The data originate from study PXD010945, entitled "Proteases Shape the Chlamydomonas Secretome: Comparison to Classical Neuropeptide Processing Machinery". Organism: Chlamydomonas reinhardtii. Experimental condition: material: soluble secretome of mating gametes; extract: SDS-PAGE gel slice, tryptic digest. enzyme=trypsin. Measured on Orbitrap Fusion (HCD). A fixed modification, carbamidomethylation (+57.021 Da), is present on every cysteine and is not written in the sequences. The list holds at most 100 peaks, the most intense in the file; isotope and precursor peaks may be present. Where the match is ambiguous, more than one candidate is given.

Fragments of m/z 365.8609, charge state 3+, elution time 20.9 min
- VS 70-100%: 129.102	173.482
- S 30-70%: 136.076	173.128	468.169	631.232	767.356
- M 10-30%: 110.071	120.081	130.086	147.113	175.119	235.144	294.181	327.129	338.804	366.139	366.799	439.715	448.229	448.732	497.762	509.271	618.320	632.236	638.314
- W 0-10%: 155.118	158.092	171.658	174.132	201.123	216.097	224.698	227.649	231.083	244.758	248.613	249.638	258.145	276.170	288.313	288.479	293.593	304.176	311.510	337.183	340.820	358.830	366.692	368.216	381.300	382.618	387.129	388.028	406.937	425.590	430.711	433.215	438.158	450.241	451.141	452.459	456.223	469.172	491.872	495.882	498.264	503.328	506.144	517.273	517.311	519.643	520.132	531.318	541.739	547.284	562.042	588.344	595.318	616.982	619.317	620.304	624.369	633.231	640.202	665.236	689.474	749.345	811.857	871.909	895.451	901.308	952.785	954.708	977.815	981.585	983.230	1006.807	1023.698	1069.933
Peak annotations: imm. F = 120.08, y1-H2O = 129.10, y1-NH3 = 130.09, y1 = 147.11, a2 = 173.13, a2 isotope = 174.13, b2 = 201.12, y2-H2O = 276.17, y2 = 294.18, y7-NH3++ = 439.72, y7++ = 448.23, y7++ isotope = 448.73, y8++ = 497.76, y8++ isotope = 498.26, y4 = 509.27, y5-H2O = 620.30, y5 = 638.31, y6-H2O = 749.35, y6 = 767.36, y7 = 895.45
Ranked matches:
- TVKEESQFK, probability 0.99
Precursor error: +0.1 ppm | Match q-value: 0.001 | Neutral mass: 1094.561 Da | Cleavage: one end was not made by the enzyme